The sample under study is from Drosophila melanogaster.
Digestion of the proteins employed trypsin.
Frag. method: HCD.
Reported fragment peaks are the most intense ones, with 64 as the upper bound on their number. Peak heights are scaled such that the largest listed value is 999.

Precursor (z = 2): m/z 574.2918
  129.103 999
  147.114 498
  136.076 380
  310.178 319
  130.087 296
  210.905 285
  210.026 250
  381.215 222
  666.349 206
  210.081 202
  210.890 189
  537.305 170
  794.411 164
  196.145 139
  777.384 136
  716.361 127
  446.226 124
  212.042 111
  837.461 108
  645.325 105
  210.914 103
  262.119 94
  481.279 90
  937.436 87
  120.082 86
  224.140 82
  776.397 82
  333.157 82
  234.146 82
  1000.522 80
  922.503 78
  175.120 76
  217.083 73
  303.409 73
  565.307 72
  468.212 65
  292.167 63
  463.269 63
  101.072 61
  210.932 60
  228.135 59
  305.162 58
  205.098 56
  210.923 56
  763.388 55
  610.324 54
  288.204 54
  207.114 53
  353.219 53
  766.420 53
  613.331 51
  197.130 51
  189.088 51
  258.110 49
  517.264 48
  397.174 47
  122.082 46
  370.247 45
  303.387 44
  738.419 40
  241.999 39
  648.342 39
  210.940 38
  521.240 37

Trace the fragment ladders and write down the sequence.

The precursor's neutral mass is 1146.569 Da, given m/z 574.2918 and charge 2+.

Reading from the C-terminal end, the y series starts at water plus a proton (19.018):
y1 147.114: +128.096 = K
y2 234.146: +87.032 = S
y4 446.226: +212.080 = possibly D + P (order not shown)
y5 517.264: +71.038 = A
y 645.325: +128.061 = possibly Q, or A + G (order not shown)
y 716.361: +71.036 = A
y 1000.522: +284.161 = possibly Q + R (order not shown)
Subtract the last y ion from the whole peptide (MH+): 147.05 = F

With a proton (1.007) as the starting point, the b ladder from the N-terminus reads:
b2 205.098: +204.091 = possibly F + G (order not shown)
b3 262.119: +57.021 = G
b4 333.157: +71.038 = A

From b 205.098, y 1000.522 and the neutral mass: 57.04 = G
From b 333.157, y 716.361 and the neutral mass: 99.07 = V

Partial sequence: FGGAVA<gap 128.061>A<gap 212.080>SK.

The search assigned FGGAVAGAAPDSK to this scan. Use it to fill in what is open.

GA accounts for the 128.061 gap (calc. 128.059).
PD accounts for the 212.080 gap (calc. 212.080).
The whole peptide comes to 1146.567 Da, against 1146.569 measured.

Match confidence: confident, 99%
Labelled peaks: 129.103 (y1-H2O), 147.114 (y1), 130.087 (y1-NH3), 716.361 (y8), 446.226 (y4), 645.325 (y7), 262.119 (b3), 120.082 (imm F), 333.157 (b4), 234.146 (y2), 1000.522 (y12), 228.135 (internal GAV), 305.162 (a4), 205.098 (b2), 517.264 (y5)